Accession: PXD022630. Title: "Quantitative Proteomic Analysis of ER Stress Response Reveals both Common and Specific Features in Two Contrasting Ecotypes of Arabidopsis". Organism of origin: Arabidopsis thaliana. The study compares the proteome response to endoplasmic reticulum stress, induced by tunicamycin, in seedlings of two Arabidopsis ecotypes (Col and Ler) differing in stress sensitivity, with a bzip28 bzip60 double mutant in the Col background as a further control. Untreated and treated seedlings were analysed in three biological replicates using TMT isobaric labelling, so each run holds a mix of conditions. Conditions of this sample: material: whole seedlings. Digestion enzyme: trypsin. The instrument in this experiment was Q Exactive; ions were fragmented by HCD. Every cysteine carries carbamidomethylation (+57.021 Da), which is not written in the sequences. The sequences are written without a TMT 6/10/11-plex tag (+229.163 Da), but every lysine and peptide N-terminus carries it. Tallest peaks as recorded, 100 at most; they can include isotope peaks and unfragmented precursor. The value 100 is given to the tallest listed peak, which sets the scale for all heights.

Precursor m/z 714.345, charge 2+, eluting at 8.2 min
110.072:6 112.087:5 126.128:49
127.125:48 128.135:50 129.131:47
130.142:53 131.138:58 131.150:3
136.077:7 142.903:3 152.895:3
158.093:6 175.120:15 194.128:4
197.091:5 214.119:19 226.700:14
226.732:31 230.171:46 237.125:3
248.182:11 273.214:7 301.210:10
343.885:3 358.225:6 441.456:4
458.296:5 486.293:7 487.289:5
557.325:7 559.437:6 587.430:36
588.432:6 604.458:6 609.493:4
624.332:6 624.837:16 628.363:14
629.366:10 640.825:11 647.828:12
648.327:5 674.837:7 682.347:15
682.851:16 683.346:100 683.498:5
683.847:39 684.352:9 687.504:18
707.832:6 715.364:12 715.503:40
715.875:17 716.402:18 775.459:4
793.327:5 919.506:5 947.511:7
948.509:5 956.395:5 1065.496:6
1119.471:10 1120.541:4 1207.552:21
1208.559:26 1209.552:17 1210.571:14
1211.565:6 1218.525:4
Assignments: 175.120 y1 | 301.210 b1 | 358.225 b2 | 486.293 b3 | 557.325 b4 | 628.363 b5 | 775.459 b6 | 158.093 y1-17 | 273.214 a1 | 458.296 a3 | 682.347 prec-64^2+ | 112.087 imm. R-17 | 230.171 intact tag | 126.128 reporter | 127.125 reporter | 128.135 reporter | 129.131 reporter | 130.142 reporter | 131.138 reporter | 131.150 reporter | 629.366 b5 isotope | 682.851 prec-64^2+ isotope
Plausible peptides:
- AGQAAFGNM(ox)CR - 90%
Mods: oxidation on M9 | Theoretical neutral mass: 1426.6648 Da | Share of listed intensity explained: 43% | Cleavages seen: 7 of 10